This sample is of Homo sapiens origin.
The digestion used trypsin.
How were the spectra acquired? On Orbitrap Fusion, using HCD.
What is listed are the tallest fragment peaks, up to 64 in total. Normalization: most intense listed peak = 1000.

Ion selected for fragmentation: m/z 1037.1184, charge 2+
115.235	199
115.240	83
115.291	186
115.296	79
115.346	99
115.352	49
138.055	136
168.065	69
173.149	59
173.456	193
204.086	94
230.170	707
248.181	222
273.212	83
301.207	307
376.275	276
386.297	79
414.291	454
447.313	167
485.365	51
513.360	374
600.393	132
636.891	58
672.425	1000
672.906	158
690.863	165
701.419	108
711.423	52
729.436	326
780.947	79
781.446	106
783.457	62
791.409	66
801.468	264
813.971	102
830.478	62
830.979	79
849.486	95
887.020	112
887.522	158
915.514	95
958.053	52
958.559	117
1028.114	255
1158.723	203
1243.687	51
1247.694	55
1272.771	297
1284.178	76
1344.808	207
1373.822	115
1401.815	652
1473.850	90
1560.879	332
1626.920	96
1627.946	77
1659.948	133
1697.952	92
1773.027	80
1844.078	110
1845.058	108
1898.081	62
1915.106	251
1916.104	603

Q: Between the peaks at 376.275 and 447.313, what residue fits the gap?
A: They sit 71.038 apart, and that matches alanine (A) (residue mass 71.037).

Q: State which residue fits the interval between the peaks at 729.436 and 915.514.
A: That is a gap of 186.078, so it matches tryptophan (W) (residue mass 186.079).

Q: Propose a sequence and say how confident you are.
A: [TMT6plex]-ALVSEWK[TMT6plex]EPQAK[TMT6plex] (firm, 99%)

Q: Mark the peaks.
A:
  230.170 intact tag
  273.212 a1
  301.207 b1
  376.275 y1
  386.297 a2
  414.291 b2
  447.313 y2
  485.365 a3
  513.360 b3
  600.393 b4
  636.891 b7 2+
  672.425 y4
  672.906 y7 2+
  711.423 b5-H2O
  729.436 b5
  780.947 y9 2+
  781.446 y9 2+ 13C
  783.457 y5-H2O
  801.468 y5
  813.971 b10 2+
  830.478 y10 2+
  830.979 y10 2+ 13C
  849.486 b11 2+
  887.020 y11 2+
  887.522 a6
  915.514 b6
  1028.114 parent-H2O 2+
  1158.723 y6
  1272.771 b7
  1344.808 y7
  1373.822 a8
  1401.815 b8
  1473.850 y8
  1560.879 y9
  1626.920 b10
  1659.948 y10
  1697.952 b11
  1773.027 y11

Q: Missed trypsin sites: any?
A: 1, on the C-terminal side of K7.

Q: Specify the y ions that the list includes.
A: y1, y2, y4, y5, y6, y7, y8, y9, y10 and y11.